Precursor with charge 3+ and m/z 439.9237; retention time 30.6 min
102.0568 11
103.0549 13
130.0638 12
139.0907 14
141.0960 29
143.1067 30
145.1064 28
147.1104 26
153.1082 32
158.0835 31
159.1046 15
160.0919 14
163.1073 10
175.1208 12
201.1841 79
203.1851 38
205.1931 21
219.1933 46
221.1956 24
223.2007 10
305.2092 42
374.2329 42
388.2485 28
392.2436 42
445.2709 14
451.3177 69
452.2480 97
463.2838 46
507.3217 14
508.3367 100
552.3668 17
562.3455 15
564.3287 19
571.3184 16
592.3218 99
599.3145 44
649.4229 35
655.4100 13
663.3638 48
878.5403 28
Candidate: (itraq8)-SAEAFGK(itraq8)
Match confidence: near certain, 99%
Other candidates: -
Modified residues: an iTRAQ 8-plex tag on the N-terminus and an iTRAQ 8-plex tag on K7; Monoisotopic mass: 1316.7550 Da; Mass error: -4.3 ppm; From protein: Transcription intermediary factor 1-beta (TRIM28, Q13263); Location: 401-407; Precursor neutral mass: 1316.749 Da
Fragment matches:
m/z 508.34: y(2)+
m/z 592.32: b(3)+
m/z 451.32: y(1)+
m/z 663.36: b(4)+
m/z 463.28: b(2)+
m/z 392.24: b(1)+
m/z 564.33: a(3)+
m/z 445.27: b(2)-H2O+
m/z 655.41: y(3)+

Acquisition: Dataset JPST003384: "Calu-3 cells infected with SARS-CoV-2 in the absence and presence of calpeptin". Origin (species): Homo sapiens. The proteins had been digested by trypsin. Acquisition was done on TripleTOF 5600.